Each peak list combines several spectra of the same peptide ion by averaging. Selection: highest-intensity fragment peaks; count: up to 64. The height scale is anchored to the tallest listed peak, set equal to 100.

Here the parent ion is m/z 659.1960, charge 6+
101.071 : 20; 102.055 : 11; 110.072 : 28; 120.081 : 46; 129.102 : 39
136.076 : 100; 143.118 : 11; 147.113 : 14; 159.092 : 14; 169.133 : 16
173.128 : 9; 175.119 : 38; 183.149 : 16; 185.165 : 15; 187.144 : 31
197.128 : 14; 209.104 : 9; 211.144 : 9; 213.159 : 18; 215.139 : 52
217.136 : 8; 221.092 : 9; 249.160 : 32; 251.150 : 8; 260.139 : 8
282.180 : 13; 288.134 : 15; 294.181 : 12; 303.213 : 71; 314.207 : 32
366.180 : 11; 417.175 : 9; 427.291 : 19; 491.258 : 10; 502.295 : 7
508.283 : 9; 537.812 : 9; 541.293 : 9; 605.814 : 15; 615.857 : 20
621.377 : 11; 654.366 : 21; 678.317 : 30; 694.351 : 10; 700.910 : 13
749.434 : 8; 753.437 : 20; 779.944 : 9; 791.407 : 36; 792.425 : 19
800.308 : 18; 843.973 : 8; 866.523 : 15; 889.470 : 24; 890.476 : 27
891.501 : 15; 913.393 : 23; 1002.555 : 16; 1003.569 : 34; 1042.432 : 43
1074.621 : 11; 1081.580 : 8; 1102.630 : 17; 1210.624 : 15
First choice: KEHLIQFGGAEPVEGKPIAVYGAGTGLGVAHLVHVDKR
How sure: good, 90%
Molecular formula: C179H285N51O50
What each peak is: 101.071: immonium Q; 102.055: immonium E; 110.072: immonium H; 120.081: immonium F; 136.076: immonium Y; 169.133: internal PV-CO; 175.119: y(1); 183.149: internal PI-CO; 185.165: internal LV-CO; 197.128: internal PV; 209.104: internal AH; 211.144: internal PI; 213.159: internal LV; 221.092: internal YG; 251.150: internal HL; 282.180: internal PIA; 303.213: y(2); 491.258: b(4)-NH3; 502.295: y(8)(2+); 508.283: b(4); 537.812: y(9)(2+); 541.293: b(10)(2+); 605.814: b(11)(2+); 615.857: y(11)(2+); 621.377: b(5); 654.366: y(5); 700.910: y(13)(2+); 749.434: b(6); 753.437: y(6); 779.944: y(15)(2+); 843.973: y(17)(2+); 866.523: y(7); 1074.621: y(9); 1081.580: b(10); 1210.624: b(11)

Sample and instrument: The sample was prepared from Escherichia coli. Fragmentation mode: HCD.